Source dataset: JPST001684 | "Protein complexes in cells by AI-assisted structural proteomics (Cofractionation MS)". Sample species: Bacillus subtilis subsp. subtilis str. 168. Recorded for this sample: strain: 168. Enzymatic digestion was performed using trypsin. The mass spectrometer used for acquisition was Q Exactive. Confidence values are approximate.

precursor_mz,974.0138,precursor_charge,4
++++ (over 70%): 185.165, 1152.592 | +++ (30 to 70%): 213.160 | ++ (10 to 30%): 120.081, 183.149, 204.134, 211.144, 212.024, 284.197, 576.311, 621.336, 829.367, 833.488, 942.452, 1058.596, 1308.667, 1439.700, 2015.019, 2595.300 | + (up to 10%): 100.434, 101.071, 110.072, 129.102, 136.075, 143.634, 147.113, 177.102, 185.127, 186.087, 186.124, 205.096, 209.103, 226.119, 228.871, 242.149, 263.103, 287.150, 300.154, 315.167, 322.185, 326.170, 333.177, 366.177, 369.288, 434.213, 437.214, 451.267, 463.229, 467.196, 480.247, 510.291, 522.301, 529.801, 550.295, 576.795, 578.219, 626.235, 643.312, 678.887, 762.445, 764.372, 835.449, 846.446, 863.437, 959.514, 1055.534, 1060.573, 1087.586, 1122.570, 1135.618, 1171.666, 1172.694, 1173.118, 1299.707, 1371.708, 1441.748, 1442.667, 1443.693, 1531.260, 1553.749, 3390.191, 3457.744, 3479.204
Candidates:
#1 VIALDLHAPQIQGFFDIPIDHLMGVPILGEYFEGK | 0.99
PTMs: none | Matched intensity: 79% | Species: Bacillus subtilis
Fragment matches: 101.071: immonium Q | 110.072: immonium H | 120.081: immonium F | 129.102: y1-H2O | 136.075: immonium Y | 147.113: y1 | 177.102: int(GF-CO) | 183.149: int(IP-CO) | 185.127: int(IA) | 185.165: a2 | 186.087: int(QG) | 186.124: y2-H2O | 204.134: y2 | 205.096: int(GF) | 209.103: int(HA) | 211.144: int(IP) | 213.160: b2 | 226.119: int(PQ) | 242.149: int(QI) | 263.103: int(FD) | 284.197: b3 | 300.154: int(ALD) | 315.167: y3-H2O | 322.185: int(LHA) | 326.170: int(DIP) | 333.177: y3 | 366.177: int(DLH) | 434.213: int(HAPQ) | 437.214: int(DLHA) | 463.229: int(PIDH) | 480.247: y4 | 510.291: int(PILGE) | 529.801: b10++ | 576.311: int(PIDHL) | 576.795: y10++ | 643.312: y5 | 678.887: b13++ | 762.445: b7 | 829.367: y7 | 833.488: b8 | 846.446: y22+++ | 942.452: y8 | 1055.534: y9 | 1058.596: b10 | 1152.592: y10 | 1171.666: b11 | 1308.667: y12 | 1439.700: y13 | 2015.019: y18